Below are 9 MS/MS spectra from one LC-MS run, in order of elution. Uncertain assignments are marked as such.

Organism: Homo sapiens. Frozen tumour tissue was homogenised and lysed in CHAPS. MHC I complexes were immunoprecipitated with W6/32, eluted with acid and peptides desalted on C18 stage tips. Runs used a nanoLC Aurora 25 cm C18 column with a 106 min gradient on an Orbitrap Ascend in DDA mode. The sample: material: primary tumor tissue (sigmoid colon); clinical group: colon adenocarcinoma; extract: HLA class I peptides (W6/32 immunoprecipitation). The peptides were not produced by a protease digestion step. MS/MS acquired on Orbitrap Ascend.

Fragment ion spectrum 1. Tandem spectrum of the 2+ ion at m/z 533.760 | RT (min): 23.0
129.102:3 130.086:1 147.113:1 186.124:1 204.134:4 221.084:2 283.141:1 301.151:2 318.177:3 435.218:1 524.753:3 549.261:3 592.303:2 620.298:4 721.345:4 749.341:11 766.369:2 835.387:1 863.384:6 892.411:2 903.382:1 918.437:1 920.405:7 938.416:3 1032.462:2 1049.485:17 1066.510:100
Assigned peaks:
mz,ion
147.11,y1+ +K
204.13,y2+ +G
318.18,y3+ +N
435.22,b3+ +RMF
549.26,b4+ +N
620.30,b5+ +A
749.34,b6+ +E
863.38,b7+ +N
920.41,b8+ +G
129.10,y1-H2O+
130.09,y1-NH3+
186.12,y2-H2O+
301.15,y3-NH3+
903.38,b8-NH3+
592.30,a5+
721.35,a6+
835.39,a7+
892.41,a8+
524.75,prec-H2O++
1066.51,prec+
Best candidate: RMFNAENGK (99%)

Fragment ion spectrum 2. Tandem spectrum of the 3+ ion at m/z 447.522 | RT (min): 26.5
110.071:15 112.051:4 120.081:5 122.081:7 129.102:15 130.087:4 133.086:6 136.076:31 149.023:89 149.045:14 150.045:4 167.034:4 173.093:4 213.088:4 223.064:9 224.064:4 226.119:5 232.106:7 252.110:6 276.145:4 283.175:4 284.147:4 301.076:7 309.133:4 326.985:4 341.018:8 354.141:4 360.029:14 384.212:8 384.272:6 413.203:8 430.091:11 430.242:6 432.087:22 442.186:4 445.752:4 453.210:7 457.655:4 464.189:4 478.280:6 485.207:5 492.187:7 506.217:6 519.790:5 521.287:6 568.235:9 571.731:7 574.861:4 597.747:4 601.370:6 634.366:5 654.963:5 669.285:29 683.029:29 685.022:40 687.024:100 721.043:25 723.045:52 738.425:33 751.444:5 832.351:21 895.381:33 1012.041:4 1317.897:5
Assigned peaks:
mz,ion
453.21,y3+ +RDY
568.24,y4+ +D
669.29,y5+ +T
832.35,y6+ +Y
485.21,y7++ +H
597.75,y9-H2O++
354.14,b3-H2O+
492.19,b4-NH3+
571.73,b9-NH3++
110.07,immonium H
136.08,immonium Y
Best candidate: QENHYTDRDY (99%)

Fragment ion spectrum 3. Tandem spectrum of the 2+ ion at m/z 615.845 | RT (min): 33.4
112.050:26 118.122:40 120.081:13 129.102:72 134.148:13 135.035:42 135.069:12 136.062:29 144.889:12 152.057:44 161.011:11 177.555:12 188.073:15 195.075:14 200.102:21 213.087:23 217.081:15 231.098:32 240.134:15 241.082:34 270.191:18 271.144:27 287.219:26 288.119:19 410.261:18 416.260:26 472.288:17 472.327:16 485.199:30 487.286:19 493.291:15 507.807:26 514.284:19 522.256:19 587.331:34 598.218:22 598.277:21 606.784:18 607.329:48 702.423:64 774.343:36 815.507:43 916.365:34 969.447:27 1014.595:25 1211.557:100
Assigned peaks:
mz,ion
702.42,y6+
815.51,y7+ +I
472.29,y8++ +Q
1014.60,y9+ +A
507.81,y9++
217.08,b2+ +SE
288.12,b3+ +A
270.19,y2-H2O+
607.33,prec-NH3++
Best candidate: SEAQINTAKRL (90%)

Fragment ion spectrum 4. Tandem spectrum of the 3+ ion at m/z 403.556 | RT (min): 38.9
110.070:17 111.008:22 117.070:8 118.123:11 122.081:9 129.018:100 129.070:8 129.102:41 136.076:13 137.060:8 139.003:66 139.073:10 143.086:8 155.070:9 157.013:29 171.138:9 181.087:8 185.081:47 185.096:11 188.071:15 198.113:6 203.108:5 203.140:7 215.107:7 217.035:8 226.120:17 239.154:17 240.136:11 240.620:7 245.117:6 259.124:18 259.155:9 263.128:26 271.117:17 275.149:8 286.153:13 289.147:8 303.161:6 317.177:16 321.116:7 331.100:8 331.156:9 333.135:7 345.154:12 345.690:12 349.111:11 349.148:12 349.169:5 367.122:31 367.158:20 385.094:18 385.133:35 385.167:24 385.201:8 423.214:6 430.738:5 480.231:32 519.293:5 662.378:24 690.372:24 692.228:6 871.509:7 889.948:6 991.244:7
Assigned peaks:
mz,ion
519.29,y4+
286.15,b2+ +RE
423.21,b3+ +H
480.23,b4+ +G
240.62,b4++
289.15,b5++ +P
690.37,b6+ +L
345.69,b6++
203.11,y3-NH3++
662.38,a6+
110.07,immonium H
Best candidate: REHGPLPQKF (90%)

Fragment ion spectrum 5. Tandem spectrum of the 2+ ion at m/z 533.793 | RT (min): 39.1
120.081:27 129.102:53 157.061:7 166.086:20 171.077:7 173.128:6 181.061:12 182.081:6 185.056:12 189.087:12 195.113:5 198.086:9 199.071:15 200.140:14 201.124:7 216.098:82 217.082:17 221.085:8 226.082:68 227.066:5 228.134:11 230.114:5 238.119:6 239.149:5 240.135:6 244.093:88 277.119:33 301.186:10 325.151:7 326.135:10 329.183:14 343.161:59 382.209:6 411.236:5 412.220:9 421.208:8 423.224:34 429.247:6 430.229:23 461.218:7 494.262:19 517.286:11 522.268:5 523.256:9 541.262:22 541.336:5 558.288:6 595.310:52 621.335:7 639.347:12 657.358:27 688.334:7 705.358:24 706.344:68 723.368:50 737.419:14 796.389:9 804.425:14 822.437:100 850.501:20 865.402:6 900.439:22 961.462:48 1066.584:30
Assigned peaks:
mz,ion
182.08,y1+ +Y
737.42,y6+
850.50,y7+ +I
217.08,b2+ +SE
199.07,b2-H2O+
189.09,a2+
1066.58,prec+
Best candidate: SEIEAKVKY (60%); alternatively something unlisted (40%)
Probably co-isolated: NEVQTAKEF (2+, m/z 533.26): y1+ 166.09, b2+ 244.09, b3+ 343.16, y3+ 423.22, y4+ 494.26, y5+ 595.31, y6+ 723.37, y7+ 822.44, b8+ 900.44

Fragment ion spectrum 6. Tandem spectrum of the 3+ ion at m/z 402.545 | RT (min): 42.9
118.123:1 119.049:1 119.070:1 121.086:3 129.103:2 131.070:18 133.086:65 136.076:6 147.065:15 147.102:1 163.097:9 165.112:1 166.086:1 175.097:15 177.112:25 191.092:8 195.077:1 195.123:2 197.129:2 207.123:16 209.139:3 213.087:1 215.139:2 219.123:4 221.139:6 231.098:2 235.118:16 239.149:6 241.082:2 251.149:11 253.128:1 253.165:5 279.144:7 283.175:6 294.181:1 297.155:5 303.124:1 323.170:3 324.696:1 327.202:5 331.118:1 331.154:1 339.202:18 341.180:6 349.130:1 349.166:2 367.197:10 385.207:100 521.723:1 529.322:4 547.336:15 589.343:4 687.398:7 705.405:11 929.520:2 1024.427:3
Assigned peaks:
mz,ion
166.09,y1+ +F
294.18,y2+ +K
547.34,y4+ +PR
324.70,y5++ +T
705.41,y6+ +G
529.32,y4-H2O+
687.40,y6-H2O+
929.52,y8-H2O+
241.08,b2-H2O+
231.10,a2+
Best candidate: EEEIGTPRKF (90%)

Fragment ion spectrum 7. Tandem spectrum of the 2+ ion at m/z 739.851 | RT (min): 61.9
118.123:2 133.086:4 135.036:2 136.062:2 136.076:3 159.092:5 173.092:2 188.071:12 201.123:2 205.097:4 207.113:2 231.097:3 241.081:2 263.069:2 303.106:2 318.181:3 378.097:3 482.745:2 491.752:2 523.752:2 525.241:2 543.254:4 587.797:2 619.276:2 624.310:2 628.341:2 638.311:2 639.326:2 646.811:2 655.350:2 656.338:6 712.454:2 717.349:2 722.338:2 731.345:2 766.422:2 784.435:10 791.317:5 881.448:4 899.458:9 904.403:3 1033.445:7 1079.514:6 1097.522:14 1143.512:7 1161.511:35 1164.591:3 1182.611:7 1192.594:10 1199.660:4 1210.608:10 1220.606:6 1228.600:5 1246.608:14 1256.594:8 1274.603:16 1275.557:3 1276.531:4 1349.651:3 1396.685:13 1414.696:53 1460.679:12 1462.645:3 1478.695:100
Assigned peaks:
mz,ion
205.10,y1+ +W
318.18,y2+ +L
1220.61,y9+
1349.65,y10+ +E
543.25,b4+
656.34,b5+ +I
784.44,b6+ +K
899.46,b7+ +D
523.75,b8++ +M[Oxidation]
1161.51,b9+ +D
1274.60,b10+ +L
241.08,b2-H2O+
525.24,b4-H2O+
766.42,b6-H2O+
881.45,b7-H2O+
1097.52,b9-CH4SO+
1143.51,b9-H2O+
1210.61,b10-CH4SO+
1256.59,b10-H2O+
231.10,a2+
628.34,a5+
1246.61,a10+
731.35,prec-NH3++
1478.70,prec+
378.10,internal-DM[Oxidation]D
159.09,immonium W
Best candidate: EEQRIKDM[Oxidation]DLW (99%)

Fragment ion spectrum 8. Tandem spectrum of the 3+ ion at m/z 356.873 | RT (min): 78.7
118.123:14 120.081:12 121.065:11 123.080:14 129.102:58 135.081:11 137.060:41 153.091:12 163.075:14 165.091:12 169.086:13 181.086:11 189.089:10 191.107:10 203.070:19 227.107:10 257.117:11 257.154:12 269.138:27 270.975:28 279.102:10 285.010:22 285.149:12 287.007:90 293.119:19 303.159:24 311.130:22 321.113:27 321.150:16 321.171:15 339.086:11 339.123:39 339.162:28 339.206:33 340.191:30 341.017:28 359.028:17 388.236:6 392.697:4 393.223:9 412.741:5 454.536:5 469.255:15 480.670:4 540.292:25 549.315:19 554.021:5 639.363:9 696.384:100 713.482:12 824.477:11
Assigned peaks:
mz,ion
469.26,y3+ +FRF
540.29,y4+ +A
639.36,y5+ +V
696.38,y6+ +G
824.48,y7+ +K
412.74,y7++
120.08,immonium F
Best candidate: IMKGVAFRF (98%)

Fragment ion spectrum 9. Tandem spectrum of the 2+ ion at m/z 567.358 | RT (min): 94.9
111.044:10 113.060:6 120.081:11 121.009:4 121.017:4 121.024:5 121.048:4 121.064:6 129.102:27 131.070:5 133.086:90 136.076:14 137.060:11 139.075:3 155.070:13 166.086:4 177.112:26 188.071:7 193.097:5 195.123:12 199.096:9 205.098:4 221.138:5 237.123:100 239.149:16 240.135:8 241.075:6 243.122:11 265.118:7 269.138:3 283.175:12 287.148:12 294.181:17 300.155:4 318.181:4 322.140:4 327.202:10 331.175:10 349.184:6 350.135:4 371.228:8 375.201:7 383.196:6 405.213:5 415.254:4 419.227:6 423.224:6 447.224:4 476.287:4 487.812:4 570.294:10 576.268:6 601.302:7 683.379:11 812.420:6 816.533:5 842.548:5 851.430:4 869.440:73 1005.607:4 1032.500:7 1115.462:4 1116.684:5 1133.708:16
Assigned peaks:
mz,ion
318.18,y2+ +WL
842.55,y7+
1005.61,y8+ +Y
476.29,b4+
816.53,b7+ +KVL
294.18,b5-NH3++
1133.71,prec+
136.08,immonium Y
Best candidate: KYLAKVLWL (90%)
Probably co-isolated: TYGEIFEKF (2+, m/z 567.28): y1+ 166.09, b2+ 265.12, b3+ 322.14, y3+ 423.22, y4+ 570.29, y5+ 683.38, y6+ 812.42, y7+ 869.44, y8+ 1032.50